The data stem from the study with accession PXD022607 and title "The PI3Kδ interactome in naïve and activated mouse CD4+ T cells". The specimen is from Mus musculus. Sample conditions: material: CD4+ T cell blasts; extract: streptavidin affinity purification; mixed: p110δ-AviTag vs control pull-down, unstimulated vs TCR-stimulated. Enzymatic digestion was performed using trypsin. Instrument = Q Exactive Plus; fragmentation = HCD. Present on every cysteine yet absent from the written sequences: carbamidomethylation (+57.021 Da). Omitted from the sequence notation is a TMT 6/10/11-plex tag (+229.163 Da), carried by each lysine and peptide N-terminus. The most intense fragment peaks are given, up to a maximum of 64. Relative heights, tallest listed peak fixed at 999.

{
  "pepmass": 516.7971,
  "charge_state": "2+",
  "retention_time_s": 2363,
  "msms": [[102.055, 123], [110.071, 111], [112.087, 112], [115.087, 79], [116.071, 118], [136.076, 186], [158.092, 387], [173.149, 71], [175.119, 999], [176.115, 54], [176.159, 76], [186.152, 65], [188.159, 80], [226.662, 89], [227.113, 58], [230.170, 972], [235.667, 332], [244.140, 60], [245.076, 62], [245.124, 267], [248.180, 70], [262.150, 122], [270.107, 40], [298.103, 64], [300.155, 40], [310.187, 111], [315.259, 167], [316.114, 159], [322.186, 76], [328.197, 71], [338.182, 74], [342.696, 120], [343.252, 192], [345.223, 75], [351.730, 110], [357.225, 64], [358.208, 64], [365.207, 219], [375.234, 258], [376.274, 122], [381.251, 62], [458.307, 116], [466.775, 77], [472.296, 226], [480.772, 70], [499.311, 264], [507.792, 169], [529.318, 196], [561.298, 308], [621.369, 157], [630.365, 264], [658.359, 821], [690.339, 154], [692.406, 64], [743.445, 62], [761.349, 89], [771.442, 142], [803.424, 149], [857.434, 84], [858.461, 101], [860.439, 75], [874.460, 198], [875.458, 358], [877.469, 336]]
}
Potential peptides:
  LEGELSR, 50%
  LEGEISR, 50%
The I/L forms fit the peaks equally well.
Observed mass: 1031.580 Da
What each peak is, assuming the first: y_1 = 175.119; y_2 = 262.150; y_3 = 375.234; y_5 = 561.298; y_6 = 690.339; b_1 = 343.252; b_2 = 472.296; b_3 = 529.318; b_4 = 658.359; b_5 = 771.442; y_1-NH3 = 158.092; y_2-H2O = 244.140; y_2-NH3 = 245.124; y_3-H2O = 357.225; y_3-NH3 = 358.208; a_1 = 315.259; a_4 = 630.365; a_5 = 743.445; prec-H2O²⁺ = 507.792; EGE-H2O internal = 298.103; GEL internal = 300.155; EGE internal = 316.114; Imm-E = 102.055; Imm-R-NH3 = 112.087; cleaved tag = 230.170